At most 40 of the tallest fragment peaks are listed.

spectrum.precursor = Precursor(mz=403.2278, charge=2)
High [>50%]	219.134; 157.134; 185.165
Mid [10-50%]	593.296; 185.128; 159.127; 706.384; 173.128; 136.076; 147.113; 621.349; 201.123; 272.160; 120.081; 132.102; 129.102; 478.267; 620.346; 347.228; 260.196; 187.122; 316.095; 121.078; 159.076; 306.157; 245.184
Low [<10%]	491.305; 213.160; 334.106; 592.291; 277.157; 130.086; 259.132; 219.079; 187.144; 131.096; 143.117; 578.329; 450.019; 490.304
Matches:
* VIDMSLK | 0.99
Mods: none; Elemental formula: C35H64N8O11S; Calculated monoisotopic mass: 804.4415 Da; Intensity explained: 31%; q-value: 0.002; Order taken from the database: none
Peak annotations: 129.102 y1-H2O, 130.086 y1-NH3, 147.113 y1, 185.165 a2, 213.160 b2, 260.196 y2, 316.095 DMS-H2O internal, 334.106 DMS internal, 347.228 y3, 478.267 y4, 593.296 y5, 706.384 y6

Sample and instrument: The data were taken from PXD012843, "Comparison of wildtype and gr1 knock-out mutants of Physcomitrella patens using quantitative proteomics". The sample was sourced from Physcomitrium patens. Sample details: material: protonema; treatment: high light; time: 1 h; mixed genotypes: wild type background (plastid roGFP2 sensor line) and gr1 knockout. Proteins were cut into peptides with trypsin. Acquisition: HCD on Q Exactive.